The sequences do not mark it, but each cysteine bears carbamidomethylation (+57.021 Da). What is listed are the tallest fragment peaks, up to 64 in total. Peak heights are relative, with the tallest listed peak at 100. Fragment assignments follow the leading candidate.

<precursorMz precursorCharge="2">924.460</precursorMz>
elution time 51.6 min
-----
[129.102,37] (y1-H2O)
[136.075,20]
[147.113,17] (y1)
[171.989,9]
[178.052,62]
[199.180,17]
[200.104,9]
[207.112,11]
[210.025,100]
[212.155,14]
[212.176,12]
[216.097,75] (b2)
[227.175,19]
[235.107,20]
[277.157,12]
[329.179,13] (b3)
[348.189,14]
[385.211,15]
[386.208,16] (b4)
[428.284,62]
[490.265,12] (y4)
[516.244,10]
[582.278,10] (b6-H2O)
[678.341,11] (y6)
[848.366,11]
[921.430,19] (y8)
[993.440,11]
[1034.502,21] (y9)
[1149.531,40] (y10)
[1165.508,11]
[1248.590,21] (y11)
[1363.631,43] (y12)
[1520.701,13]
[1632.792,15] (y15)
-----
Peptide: SQLGVDVDIENSTSQQK (high, 90%)
Order not shown by the fragments: S1-Q2, E10-N11, S12-T13, S14-Q16

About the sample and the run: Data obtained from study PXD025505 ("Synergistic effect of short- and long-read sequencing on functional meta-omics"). Conditions of this sample: organism: human gut metagenome; material: feces; clinical group: healthy; extract: protein fraction from sequential DNA/RNA/protein extraction, in-gel tryptic digest. Digested with trypsin. Measured on Q Exactive HF.